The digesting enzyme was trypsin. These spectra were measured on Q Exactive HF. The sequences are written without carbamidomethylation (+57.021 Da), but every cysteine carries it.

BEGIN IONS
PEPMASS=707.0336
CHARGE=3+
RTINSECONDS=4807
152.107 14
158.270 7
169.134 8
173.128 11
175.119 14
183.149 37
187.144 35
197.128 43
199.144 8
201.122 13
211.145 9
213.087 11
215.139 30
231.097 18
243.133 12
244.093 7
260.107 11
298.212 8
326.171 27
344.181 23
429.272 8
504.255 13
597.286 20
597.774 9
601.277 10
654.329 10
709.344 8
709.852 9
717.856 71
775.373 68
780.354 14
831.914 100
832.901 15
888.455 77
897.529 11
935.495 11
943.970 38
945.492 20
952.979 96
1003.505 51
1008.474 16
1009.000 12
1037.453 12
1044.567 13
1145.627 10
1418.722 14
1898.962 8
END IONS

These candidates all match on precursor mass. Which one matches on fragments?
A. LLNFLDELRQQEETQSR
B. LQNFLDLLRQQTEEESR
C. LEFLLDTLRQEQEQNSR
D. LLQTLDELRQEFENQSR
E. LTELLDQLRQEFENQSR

Selected: E, LTELLDQLRQEFENQSR.

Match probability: 99%
Labelled peaks: 175.119 = y1 +R; 504.255 = y4 +NQS; 780.354 = y6 +FE; 1037.453 = y8 +QE; 597.286 = y9 2+ +R; 717.856 = y11 2+ +QL; 775.373 = y12 2+ +D; 831.914 = y13 2+ +L; 888.455 = y14 2+ +L; 952.979 = y15 2+ +E; 1003.505 = y16 2+ +T; 215.139 = b2 +LT; 344.181 = b3 +E; 709.344 = y11-NH3 2+; 943.970 = y15-H2O 2+; 197.128 = b2-H2O; 326.171 = b3-H2O; 187.144 = a2; 213.087 = internal TE-H2O; 231.097 = internal TE; 243.133 = internal EL; 244.093 = internal DQ; 709.852 = y11-NH3 2+ M+1